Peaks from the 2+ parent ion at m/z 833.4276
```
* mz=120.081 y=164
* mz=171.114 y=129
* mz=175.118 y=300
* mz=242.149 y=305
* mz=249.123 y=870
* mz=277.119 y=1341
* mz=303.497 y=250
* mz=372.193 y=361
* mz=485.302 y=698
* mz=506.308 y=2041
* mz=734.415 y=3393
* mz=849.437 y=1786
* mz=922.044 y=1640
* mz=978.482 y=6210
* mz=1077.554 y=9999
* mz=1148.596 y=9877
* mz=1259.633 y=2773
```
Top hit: EFIQAVEDLDFALR
Chance of being right: 99%
PTMs: none
Chemical formula: C76H116N18O24
Calculated monoisotopic mass: 1664.8410 Da
Error: -0.2 ppm
Intensity explained: 94%
Bond coverage: 8 of 13
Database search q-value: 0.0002
Species: Chlamydomonas reinhardtii
What each peak is: y1 +R at 175.118, y4 +FAL at 506.308, y6 +LD at 734.415, y7 +D at 849.437, y8 +E at 978.482, y9 +V at 1077.554, y10 +A at 1148.596, b2 +EF at 277.119, y11-NH3 at 1259.633, b3-H2O at 372.193, a2 at 249.123, int. AV at 171.114, int. IQ at 242.149, immonium F at 120.081

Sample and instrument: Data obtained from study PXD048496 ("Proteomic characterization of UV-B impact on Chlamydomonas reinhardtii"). The sample material stems from Chlamydomonas reinhardtii. Proteins were proteolysed with trypsin. MS used: Q Exactive HF.